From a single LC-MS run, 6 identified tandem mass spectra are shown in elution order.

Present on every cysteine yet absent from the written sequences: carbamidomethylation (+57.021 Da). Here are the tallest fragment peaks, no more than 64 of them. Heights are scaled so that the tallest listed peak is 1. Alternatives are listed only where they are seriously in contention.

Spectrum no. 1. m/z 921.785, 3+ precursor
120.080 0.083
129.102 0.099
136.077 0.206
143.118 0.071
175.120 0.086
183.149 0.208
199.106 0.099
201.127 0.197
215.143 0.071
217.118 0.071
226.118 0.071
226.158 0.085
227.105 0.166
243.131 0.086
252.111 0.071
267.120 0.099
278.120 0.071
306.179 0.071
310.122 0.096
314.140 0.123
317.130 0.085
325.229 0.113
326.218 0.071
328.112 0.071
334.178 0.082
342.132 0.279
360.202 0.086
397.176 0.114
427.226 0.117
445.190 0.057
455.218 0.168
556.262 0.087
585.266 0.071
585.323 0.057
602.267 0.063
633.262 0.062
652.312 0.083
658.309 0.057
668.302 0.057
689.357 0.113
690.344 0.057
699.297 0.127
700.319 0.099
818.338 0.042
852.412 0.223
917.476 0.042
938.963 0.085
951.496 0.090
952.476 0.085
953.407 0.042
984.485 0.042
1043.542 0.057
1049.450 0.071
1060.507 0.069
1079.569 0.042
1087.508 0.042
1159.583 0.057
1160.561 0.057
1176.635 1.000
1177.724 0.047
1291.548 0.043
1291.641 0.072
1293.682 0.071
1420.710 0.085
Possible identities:
1. YGIESEPIPEDIEDPKVYSIENAR, fairly confident, 90%
PTMs: none
Fragment annotation:
120.080 0.083 ?
129.102 0.099 ?
136.077 0.206 immonium Y
143.118 0.071 ?
175.120 0.086 y1
183.149 0.208 ?
199.106 0.099 ?
201.127 0.197 ?
215.143 0.071 ?
217.118 0.071 ?
226.118 0.071 ?
226.158 0.085 ?
227.105 0.166 ?
243.131 0.086 ?
252.111 0.071 ?
267.120 0.099 ?
278.120 0.071 ?
306.179 0.071 a3
310.122 0.096 ?
314.140 0.123 ?
317.130 0.085 ?
325.229 0.113 ?
326.218 0.071 ?
328.112 0.071 ?
334.178 0.082 b3
342.132 0.279 internal PED
360.202 0.086 y3
397.176 0.114 ?
427.226 0.117 ?
445.190 0.057 ?
455.218 0.168 ?
556.262 0.087 ?
585.266 0.071 ?
585.323 0.057 ?
602.267 0.063 ?
633.262 0.062 ?
652.312 0.083 ?
658.309 0.057 ?
668.302 0.057 ?
689.357 0.113 y6
690.344 0.057 ?
699.297 0.127 ?
700.319 0.099 ?
818.338 0.042 ?
852.412 0.223 y7
917.476 0.042 ?
938.963 0.085 ?
951.496 0.090 y8
952.476 0.085 ?
953.407 0.042 ?
984.485 0.042 ?
1043.542 0.057 ?
1049.450 0.071 ?
1060.507 0.069 ?
1079.569 0.042 y9
1087.508 0.042 ?
1159.583 0.057 ?
1160.561 0.057 ?
1176.635 1.000 y10
1177.724 0.047 ?
1291.548 0.043 ?
1291.641 0.072 y11
1293.682 0.071 ?
1420.710 0.085 y12

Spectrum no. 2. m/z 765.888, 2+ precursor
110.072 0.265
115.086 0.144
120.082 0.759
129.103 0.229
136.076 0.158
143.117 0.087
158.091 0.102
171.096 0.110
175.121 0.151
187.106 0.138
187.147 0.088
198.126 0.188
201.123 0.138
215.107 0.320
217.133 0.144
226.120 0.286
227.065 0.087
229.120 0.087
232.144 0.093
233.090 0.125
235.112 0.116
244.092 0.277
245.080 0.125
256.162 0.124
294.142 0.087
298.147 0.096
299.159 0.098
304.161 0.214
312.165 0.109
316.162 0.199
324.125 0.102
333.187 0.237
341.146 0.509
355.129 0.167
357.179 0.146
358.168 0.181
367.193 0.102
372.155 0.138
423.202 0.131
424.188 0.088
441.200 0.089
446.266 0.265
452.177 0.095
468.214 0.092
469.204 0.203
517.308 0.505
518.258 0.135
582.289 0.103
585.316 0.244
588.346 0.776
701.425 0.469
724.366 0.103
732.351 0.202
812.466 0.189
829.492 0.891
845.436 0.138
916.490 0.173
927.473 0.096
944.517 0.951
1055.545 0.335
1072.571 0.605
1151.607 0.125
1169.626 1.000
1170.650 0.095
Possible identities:
1. GLSDELALVDVDER, fairly confident, 90%
PTMs: none
Fragment annotation:
110.072 0.265 ?
115.086 0.144 ?
120.082 0.759 ?
129.103 0.229 ?
136.076 0.158 ?
143.117 0.087 a2
158.091 0.102 y1-NH3
171.096 0.110 ?
175.121 0.151 y1
187.106 0.138 ?
187.147 0.088 ?
198.126 0.188 ?
201.123 0.138 ?
215.107 0.320 ?
217.133 0.144 ?
226.120 0.286 ?
227.065 0.087 ?
229.120 0.087 ?
232.144 0.093 ?
233.090 0.125 ?
235.112 0.116 ?
244.092 0.277 ?
245.080 0.125 ?
256.162 0.124 ?
294.142 0.087 ?
298.147 0.096 ?
299.159 0.098 ?
304.161 0.214 y2
312.165 0.109 ?
316.162 0.199 ?
324.125 0.102 ?
333.187 0.237 ?
341.146 0.509 ?
355.129 0.167 ?
357.179 0.146 ?
358.168 0.181 ?
367.193 0.102 ?
372.155 0.138 ?
423.202 0.131 ?
424.188 0.088 ?
441.200 0.089 ?
446.266 0.265 ?
452.177 0.095 ?
468.214 0.092 ?
469.204 0.203 ?
517.308 0.505 ?
518.258 0.135 y4
582.289 0.103 ?
585.316 0.244 ?
588.346 0.776 ?
701.425 0.469 ?
724.366 0.103 ?
732.351 0.202 y6
812.466 0.189 ?
829.492 0.891 ?
845.436 0.138 y7
916.490 0.173 y8
927.473 0.096 ?
944.517 0.951 ?
1055.545 0.335 ?
1072.571 0.605 ?
1151.607 0.125 ?
1169.626 1.000 ?
1170.650 0.095 ?
Probably mixed in: VDFPQDQLAALTGR (2+, m/z 765.90): 333.187 -> y3, 517.308 -> y5, 588.346 -> y6, 829.492 -> y8, 944.517 -> y9, 1072.571 -> y10, 1169.626 -> y11

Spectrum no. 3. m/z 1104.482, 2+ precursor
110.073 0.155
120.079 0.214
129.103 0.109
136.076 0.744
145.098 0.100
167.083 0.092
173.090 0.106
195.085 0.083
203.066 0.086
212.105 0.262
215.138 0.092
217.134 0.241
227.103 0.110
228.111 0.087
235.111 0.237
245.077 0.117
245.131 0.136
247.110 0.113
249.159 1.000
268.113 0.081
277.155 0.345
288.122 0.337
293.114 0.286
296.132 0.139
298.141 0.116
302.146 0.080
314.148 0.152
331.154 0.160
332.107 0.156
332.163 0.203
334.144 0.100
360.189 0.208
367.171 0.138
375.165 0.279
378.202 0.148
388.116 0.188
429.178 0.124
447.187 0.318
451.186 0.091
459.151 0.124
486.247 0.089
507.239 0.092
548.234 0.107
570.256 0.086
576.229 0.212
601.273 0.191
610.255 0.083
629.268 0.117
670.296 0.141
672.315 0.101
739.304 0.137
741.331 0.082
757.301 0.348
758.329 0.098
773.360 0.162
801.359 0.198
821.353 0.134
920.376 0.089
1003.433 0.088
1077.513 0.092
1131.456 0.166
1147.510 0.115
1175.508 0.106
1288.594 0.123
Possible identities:
1. YITADFATGHPNYPFSDEY, fairly confident, 90%
PTMs: none
Fragment annotation:
110.073 0.155 immonium H
120.079 0.214 immonium F
129.103 0.109 ?
136.076 0.744 immonium Y
145.098 0.100 ?
167.083 0.092 ?
173.090 0.106 ?
195.085 0.083 ?
203.066 0.086 ?
212.105 0.262 ?
215.138 0.092 ?
217.134 0.241 ?
227.103 0.110 ?
228.111 0.087 ?
235.111 0.237 ?
245.077 0.117 ?
245.131 0.136 ?
247.110 0.113 ?
249.159 1.000 a2
268.113 0.081 ?
277.155 0.345 b2
288.122 0.337 ?
293.114 0.286 y2-H2O
296.132 0.139 internal TGH
298.141 0.116 ?
302.146 0.080 ?
314.148 0.152 ?
331.154 0.160 ?
332.107 0.156 internal SDE
332.163 0.203 ?
334.144 0.100 ?
360.189 0.208 b3-H2O
367.171 0.138 internal ATGH
375.165 0.279 internal PNY
378.202 0.148 b3
388.116 0.188 ?
429.178 0.124 ?
447.187 0.318 internal PFSD
451.186 0.091 ?
459.151 0.124 ?
486.247 0.089 ?
507.239 0.092 ?
548.234 0.107 ?
570.256 0.086 ?
576.229 0.212 internal PFSDE
601.273 0.191 ?
610.255 0.083 ?
629.268 0.117 ?
670.296 0.141 ?
672.315 0.101 ?
739.304 0.137 ?
741.331 0.082 ?
757.301 0.348 y6
758.329 0.098 ?
773.360 0.162 ?
801.359 0.198 ?
821.353 0.134 ?
920.376 0.089 y7
1003.433 0.088 ?
1077.513 0.092 b10
1131.456 0.166 y9
1147.510 0.115 ?
1175.508 0.106 ?
1288.594 0.123 b12

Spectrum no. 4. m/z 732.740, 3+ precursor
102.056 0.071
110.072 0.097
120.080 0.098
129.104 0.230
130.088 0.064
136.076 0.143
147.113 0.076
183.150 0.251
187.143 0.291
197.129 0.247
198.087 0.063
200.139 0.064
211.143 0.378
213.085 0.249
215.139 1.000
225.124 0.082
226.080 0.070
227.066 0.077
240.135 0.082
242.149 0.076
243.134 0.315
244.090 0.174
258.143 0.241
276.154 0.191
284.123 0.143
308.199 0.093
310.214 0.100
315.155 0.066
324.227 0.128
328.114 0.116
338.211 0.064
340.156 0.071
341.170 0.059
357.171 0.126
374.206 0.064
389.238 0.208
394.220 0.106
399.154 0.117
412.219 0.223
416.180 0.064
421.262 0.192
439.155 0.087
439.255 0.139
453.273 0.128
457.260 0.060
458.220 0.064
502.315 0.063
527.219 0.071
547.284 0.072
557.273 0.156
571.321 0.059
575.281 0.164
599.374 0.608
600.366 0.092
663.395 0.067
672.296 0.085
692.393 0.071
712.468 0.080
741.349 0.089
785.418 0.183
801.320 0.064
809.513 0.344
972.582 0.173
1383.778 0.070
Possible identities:
1. ELITLQDPDAKYPLPLIEK, confident, 99%
PTMs: none
Fragment annotation:
102.056 0.071 a1
110.072 0.097 ?
120.080 0.098 ?
129.104 0.230 ?
130.088 0.064 y1-NH3
136.076 0.143 immonium Y
147.113 0.076 y1
183.150 0.251 internal PL-CO
187.143 0.291 ?
197.129 0.247 ?
198.087 0.063 ?
200.139 0.064 internal AK
211.143 0.378 internal PL
213.085 0.249 internal DP
215.139 1.000 a2
225.124 0.082 b2-H2O
226.080 0.070 ?
227.066 0.077 ?
240.135 0.082 ?
242.149 0.076 internal LQ
243.134 0.315 b2
244.090 0.174 internal QD
258.143 0.241 y2-H2O
276.154 0.191 y2
284.123 0.143 internal PDA
308.199 0.093 ?
310.214 0.100 ?
315.155 0.066 ?
324.227 0.128 internal LPL
328.114 0.116 internal DPD
338.211 0.064 b3-H2O
340.156 0.071 ?
341.170 0.059 ?
357.171 0.126 ?
374.206 0.064 internal YPL
389.238 0.208 y3
394.220 0.106 ?
399.154 0.117 ?
412.219 0.223 internal PDAK
416.180 0.064 ?
421.262 0.192 ?
439.155 0.087 ?
439.255 0.139 b4-H2O
453.273 0.128 ?
457.260 0.060 b4
458.220 0.064 internal TLQD
502.315 0.063 y4
527.219 0.071 ?
547.284 0.072 ?
557.273 0.156 ?
571.321 0.059 ?
575.281 0.164 internal PDAKY
599.374 0.608 y5
600.366 0.092 ?
663.395 0.067 ?
672.296 0.085 ?
692.393 0.071 y12++
712.468 0.080 y6
741.349 0.089 ?
785.418 0.183 ?
801.320 0.064 ?
809.513 0.344 y7
972.582 0.173 y8
1383.778 0.070 y12

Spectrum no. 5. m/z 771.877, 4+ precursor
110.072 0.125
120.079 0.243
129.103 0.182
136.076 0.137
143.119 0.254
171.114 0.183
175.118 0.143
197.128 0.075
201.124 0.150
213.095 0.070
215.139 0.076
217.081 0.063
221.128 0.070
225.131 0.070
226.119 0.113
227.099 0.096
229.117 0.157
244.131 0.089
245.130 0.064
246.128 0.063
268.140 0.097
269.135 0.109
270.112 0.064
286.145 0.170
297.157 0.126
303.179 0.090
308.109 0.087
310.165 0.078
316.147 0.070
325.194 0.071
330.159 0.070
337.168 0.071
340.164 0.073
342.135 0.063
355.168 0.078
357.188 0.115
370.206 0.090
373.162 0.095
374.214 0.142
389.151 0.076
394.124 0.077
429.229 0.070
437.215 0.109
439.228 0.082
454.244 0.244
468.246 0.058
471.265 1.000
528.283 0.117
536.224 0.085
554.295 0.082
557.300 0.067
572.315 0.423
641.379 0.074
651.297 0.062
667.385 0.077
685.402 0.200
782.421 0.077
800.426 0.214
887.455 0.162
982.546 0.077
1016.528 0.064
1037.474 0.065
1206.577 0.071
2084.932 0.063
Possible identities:
1. GLATFCLDKEALKDEYDDLSDLTPAQR, fairly confident, 90%
PTMs: only the fixed ones
Fragment annotation:
110.072 0.125 ?
120.079 0.243 immonium F
129.103 0.182 ?
136.076 0.137 immonium Y
143.119 0.254 a2
171.114 0.183 b2
175.118 0.143 y1
197.128 0.075 internal LT-H2O
201.124 0.150 internal LS
213.095 0.070 ?
215.139 0.076 internal LT
217.081 0.063 ?
221.128 0.070 ?
225.131 0.070 ?
226.119 0.113 ?
227.099 0.096 ?
229.117 0.157 internal LD
244.131 0.089 internal DK
245.130 0.064 ?
246.128 0.063 ?
268.140 0.097 ?
269.135 0.109 ?
270.112 0.064 ?
286.145 0.170 y2-NH3
297.157 0.126 internal PAQ
303.179 0.090 y2
308.109 0.087 ?
310.165 0.078 ?
316.147 0.070 ?
325.194 0.071 ?
330.159 0.070 ?
337.168 0.071 ?
340.164 0.073 ?
342.135 0.063 ?
355.168 0.078 ?
357.188 0.115 y3-NH3
370.206 0.090 ?
373.162 0.095 ?
374.214 0.142 y3
389.151 0.076 internal CLD
394.124 0.077 internal YDD
429.229 0.070 ?
437.215 0.109 ?
439.228 0.082 ?
454.244 0.244 y4-NH3
468.246 0.058 ?
471.265 1.000 y4
528.283 0.117 ?
536.224 0.085 ?
554.295 0.082 y5-H2O
557.300 0.067 ?
572.315 0.423 y5
641.379 0.074 ?
651.297 0.062 ?
667.385 0.077 y6-H2O
685.402 0.200 y6
782.421 0.077 y7-H2O
800.426 0.214 y7
887.455 0.162 y8
982.546 0.077 ?
1016.528 0.064 ?
1037.474 0.065 ?
1206.577 0.071 b11
2084.932 0.063 b18

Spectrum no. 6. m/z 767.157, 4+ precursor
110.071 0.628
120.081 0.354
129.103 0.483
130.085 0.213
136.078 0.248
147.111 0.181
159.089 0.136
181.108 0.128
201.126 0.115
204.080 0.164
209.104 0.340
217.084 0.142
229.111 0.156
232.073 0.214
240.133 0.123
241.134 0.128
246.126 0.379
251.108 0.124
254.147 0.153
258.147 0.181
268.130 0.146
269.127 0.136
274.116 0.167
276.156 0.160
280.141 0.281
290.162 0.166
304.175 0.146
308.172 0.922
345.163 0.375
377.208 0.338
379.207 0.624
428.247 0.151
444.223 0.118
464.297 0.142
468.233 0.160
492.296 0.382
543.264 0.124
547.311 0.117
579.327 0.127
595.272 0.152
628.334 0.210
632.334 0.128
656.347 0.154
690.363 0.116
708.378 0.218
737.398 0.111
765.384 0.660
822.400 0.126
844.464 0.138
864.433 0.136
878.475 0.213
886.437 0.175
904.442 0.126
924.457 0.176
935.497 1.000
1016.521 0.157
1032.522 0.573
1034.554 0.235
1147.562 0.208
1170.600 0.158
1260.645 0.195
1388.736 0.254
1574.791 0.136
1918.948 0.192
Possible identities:
1. VAHALSEGLGVIACIGEKLDEREAGITEK, confident, 99%
PTMs: only the fixed ones
Fragment annotation:
110.071 0.628 immonium H
120.081 0.354 ?
129.103 0.483 y1-H2O
130.085 0.213 y1-NH3
136.078 0.248 ?
147.111 0.181 y1
159.089 0.136 ?
181.108 0.128 internal AH-CO
201.126 0.115 ?
204.080 0.164 internal AC-CO
209.104 0.340 internal AH
217.084 0.142 internal SE
229.111 0.156 ?
232.073 0.214 internal AC
240.133 0.123 ?
241.134 0.128 ?
246.126 0.379 ?
251.108 0.124 ?
254.147 0.153 ?
258.147 0.181 y2-H2O
268.130 0.146 ?
269.127 0.136 ?
274.116 0.167 ?
276.156 0.160 y2
280.141 0.281 internal AHA
290.162 0.166 b6++
304.175 0.146 ?
308.172 0.922 b3
345.163 0.375 ?
377.208 0.338 y3
379.207 0.624 b4
428.247 0.151 internal IGEK
444.223 0.118 ?
464.297 0.142 a5
468.233 0.160 ?
492.296 0.382 b5
543.264 0.124 ?
547.311 0.117 y5
579.327 0.127 b6
595.272 0.152 ?
628.334 0.210 ?
632.334 0.128 ?
656.347 0.154 ?
690.363 0.116 b7-H2O
708.378 0.218 b7
737.398 0.111 b15-H2O++
765.384 0.660 b8
822.400 0.126 ?
844.464 0.138 ?
864.433 0.136 ?
878.475 0.213 b9
886.437 0.175 ?
904.442 0.126 ?
924.457 0.176 y16++
935.497 1.000 b10
1016.521 0.157 y18++
1032.522 0.573 y9
1034.554 0.235 b11
1147.562 0.208 y10
1170.600 0.158 y22-H2O++
1260.645 0.195 y11
1388.736 0.254 y12
1574.791 0.136 y14
1918.948 0.192 y17

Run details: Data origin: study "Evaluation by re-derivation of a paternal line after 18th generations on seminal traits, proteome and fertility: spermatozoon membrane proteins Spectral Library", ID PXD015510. The sample was prepared from Oryctolagus cuniculus cuniculus. The study asks whether 18 generations of selection for daily growth in a paternal rabbit line changed seminal traits, seminal plasma and sperm proteome, and fertility, comparing two groups re-derived from vitrified embryos. This dataset is the spectral library for spermatozoon membrane proteins, built from a pool of all membrane samples. Conditions of this sample: strain: paternal line R; material: spermatozoa. The enzyme used for digestion was trypsin. Note that the instrument was TripleTOF 5600.